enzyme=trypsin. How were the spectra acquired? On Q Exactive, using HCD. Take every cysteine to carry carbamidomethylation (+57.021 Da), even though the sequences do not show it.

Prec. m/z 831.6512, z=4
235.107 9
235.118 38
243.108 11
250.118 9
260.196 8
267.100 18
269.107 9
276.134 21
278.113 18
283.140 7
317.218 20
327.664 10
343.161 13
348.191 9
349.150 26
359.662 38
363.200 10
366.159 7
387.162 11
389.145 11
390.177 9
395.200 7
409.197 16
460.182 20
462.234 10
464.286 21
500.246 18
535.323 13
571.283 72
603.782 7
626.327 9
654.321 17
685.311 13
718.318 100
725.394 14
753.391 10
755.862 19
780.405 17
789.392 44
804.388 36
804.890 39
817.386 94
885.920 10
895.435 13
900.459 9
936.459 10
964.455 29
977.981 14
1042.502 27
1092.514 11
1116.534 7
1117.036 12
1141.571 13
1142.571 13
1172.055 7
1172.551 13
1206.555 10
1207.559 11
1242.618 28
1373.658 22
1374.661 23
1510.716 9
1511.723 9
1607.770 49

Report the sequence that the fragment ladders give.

The precursor at m/z 831.6512, charge 4+, has a neutral mass of 3322.576 Da.

y ladder from the C-terminus, baseline water + proton = 19.018:
y2 260.196: +241.178 = a gap that could be K + L/I
y3 317.218: +57.022 = G
y4 464.286: +147.068 = F
y5 535.323: +71.037 = A
y7 780.405: +245.082 = a gap that could be M + N
y8 895.435: +115.030 = D
y9 1042.502: +147.067 = F
y10 1141.571: +99.069 = V
y11 1242.618: +101.047 = T
y12 1373.658: +131.040 = M
y13 1510.716: +137.058 = H
y14 1607.770: +97.054 = P
Remainder from the last y ion to MH+: 1715.81 = a gap that this step does not resolve

Beginning at a proton (1.007), read the b ions from the N-terminus:
b? 387.162: +386.155 = a gap that this step does not resolve
b? 500.246: +113.084 = L/I
b? 571.283: +71.037 = A
b? 718.318: +147.035 = M(+15.99)
b? 817.386: +99.068 = V
b? 964.455: +147.069 = F
b? 1092.514: +128.059 = Q
b? 1206.555: +114.041 = N

Joining the ladders at b 1206.555 and y 1607.770: 510.27 = a gap that this step does not resolve

What the steps support is [gap 386.155]LAM[Oxidation]VFQN[gap 510.27]PHMTVFD[gap 245.082]AFG[gap 241.178]; they leave the rest open. Read L as L or I.

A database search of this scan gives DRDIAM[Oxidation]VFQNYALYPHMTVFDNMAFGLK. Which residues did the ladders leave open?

Gap 386.155 -> DRD (386.155)
Gap 510.27 -> YALY (510.248)
Gap 245.082 -> NM (245.083)
Gap 241.178 -> LK (241.179)
Calculated mass 3322.561 Da; observed 3322.576 Da.

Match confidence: very strong, 99%
Matched peaks: 260.196 y_2, 317.218 y_3, 464.286 y_4, 535.323 y_5, 780.405 y_7, 895.435 y_8, 1042.502 y_9, 1141.571 y_10, 1242.618 y_11, 1373.658 y_12, 1510.716 y_13, 755.862 y_13²⁺, 1607.770 y_14, 804.388 y_14²⁺, 885.920 y_15²⁺, 977.981 y_17²⁺, 1116.534 y_19²⁺, 387.162 b_3, 500.246 b_4, 571.283 b_5, 718.318 b_6, 359.662 b_6²⁺, 817.386 b_7, 409.197 b_7²⁺, 964.455 b_8, 1092.514 b_9, 1206.555 b_10, 603.782 b_10²⁺, 685.311 b_11²⁺, 1172.055 y_20-NH3²⁺, 654.321 b_6-CH4SO, 753.391 b_7-CH4SO, 900.459 b_8-CH4SO, 789.392 a_7, 936.459 a_8, 235.107 YA internal, 235.118 PH internal, 243.108 QN internal, 250.118 NY-CO internal, 269.107 HM internal, 276.134 FQ internal, 278.113 NY internal, 348.191 YAL internal, 349.150 NYA internal, 366.159 PHM internal, 390.177 FQN internal, 462.234 NYAL internal, 804.890 y_14²⁺ isotope, 1117.036 y_19²⁺ isotope, 1142.571 y_10 isotope, 1172.551 y_20-NH3²⁺ isotope, 1207.559 b_10 isotope, 1374.661 y_12 isotope, 1511.723 y_13 isotope